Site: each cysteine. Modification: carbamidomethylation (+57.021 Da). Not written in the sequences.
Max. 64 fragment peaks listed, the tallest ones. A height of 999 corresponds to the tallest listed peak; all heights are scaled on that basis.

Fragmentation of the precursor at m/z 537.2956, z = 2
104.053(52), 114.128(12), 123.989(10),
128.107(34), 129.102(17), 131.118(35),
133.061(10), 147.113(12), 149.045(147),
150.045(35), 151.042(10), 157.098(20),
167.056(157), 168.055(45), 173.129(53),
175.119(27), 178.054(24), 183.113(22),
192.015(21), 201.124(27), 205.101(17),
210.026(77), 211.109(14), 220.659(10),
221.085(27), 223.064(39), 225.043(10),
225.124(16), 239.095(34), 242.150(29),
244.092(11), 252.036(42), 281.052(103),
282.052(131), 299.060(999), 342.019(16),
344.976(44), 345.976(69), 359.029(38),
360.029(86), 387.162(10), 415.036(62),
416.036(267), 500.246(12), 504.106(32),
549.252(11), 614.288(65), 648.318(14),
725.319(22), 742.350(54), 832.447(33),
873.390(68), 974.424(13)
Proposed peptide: LQAIVDSAEK (fairly high, 90%)
Precursor mass error: +0.2 ppm; Share of listed intensity explained: 4%; Measured neutral mass: 1072.577 Da; Stretches of unproven order: L1-Q2, A3-I4, D6-E9
Explained peaks: 129.102 is y1-H2O, 147.113 is y1, 225.124 is b2-NH3, 242.150 is b2, 549.252 is y5, 648.318 is y6, 832.447 is y8

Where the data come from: Proteins were subjected to digestion with trypsin. Mass spectrometer: Orbitrap Fusion. The peak lists were processed by MaxQuant, which moves fragments of known charge to their 1+ m/z.